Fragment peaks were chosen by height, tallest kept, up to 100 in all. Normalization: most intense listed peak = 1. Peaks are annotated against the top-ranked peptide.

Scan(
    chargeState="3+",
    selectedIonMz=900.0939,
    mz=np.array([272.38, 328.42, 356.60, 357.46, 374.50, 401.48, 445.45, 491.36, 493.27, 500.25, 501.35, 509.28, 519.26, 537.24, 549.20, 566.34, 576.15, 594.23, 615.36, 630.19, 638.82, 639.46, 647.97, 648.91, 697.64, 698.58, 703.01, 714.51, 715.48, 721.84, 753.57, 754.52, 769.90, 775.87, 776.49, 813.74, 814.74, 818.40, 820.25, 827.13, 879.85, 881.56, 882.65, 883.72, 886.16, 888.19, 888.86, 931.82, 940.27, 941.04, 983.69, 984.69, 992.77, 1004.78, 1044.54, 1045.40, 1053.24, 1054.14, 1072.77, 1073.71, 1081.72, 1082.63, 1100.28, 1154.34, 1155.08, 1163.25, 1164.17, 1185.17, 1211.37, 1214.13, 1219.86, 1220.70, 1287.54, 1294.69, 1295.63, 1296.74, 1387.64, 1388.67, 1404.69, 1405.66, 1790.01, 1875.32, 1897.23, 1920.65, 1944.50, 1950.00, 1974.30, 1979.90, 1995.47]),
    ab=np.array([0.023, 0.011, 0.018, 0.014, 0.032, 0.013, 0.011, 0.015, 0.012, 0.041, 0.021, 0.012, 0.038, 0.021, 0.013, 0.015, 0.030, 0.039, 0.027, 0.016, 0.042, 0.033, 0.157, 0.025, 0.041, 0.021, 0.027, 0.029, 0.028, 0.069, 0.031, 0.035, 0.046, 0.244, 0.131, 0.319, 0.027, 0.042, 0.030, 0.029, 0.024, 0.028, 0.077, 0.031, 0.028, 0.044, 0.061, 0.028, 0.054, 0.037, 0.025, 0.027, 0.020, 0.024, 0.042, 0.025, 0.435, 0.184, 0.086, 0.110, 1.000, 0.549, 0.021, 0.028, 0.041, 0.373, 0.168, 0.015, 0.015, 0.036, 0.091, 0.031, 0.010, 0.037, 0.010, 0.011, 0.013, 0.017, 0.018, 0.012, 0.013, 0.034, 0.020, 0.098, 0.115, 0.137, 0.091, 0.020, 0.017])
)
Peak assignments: 500.25 [y4]; 615.36 [y5]; 714.51 [y6]; 1294.69 [y11]; 647.97 [y11²⁺]; 697.64 [y12²⁺]; 818.40 [y14²⁺]; 940.27 [y16²⁺]; 1004.78 [y17²⁺]; 1053.24 [y18²⁺]; 1081.72 [y19²⁺]; 1163.25 [y20²⁺]; 775.87 [y20³⁺]; 1219.86 [y21²⁺]; 813.74 [y21³⁺]; 537.24 [b4]; 594.23 [b5]; 1404.69 [b12]; 703.01 [b12²⁺]; 1100.28 [b19²⁺]; 1214.13 [b21²⁺]; 638.82 [y11-H2O²⁺]; 1072.77 [y19-H2O²⁺]; 519.26 [b4-H2O]; 576.15 [b5-H2O]; 1295.63 [y11 isotope]; 1405.66 [b12 isotope]
Top hit: EMLYGPENEELVN[Deamidated]HTNLVDVEPR (0.60); or EMLYGPENEELVNHTN[Deamidated]LVDVEPR (0.30)
Same sequence; the site is what is uncertain.
Species: Synechocystis sp.
Neutral mass: 2697.260 Da

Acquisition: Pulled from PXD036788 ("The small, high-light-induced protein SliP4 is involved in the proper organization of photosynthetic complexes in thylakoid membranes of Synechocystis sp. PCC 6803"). The sample is from Synechocystis sp. PCC 6803. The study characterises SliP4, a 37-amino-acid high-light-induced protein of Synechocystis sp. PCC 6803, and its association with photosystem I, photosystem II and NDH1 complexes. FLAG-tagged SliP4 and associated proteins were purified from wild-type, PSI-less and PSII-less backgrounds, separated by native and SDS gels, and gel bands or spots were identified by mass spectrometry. Proteolytic enzyme: trypsin. Tandem mass spectra were obtained on LTQ Orbitrap Velos. Fragment m/z values are accurate only to about 0.5.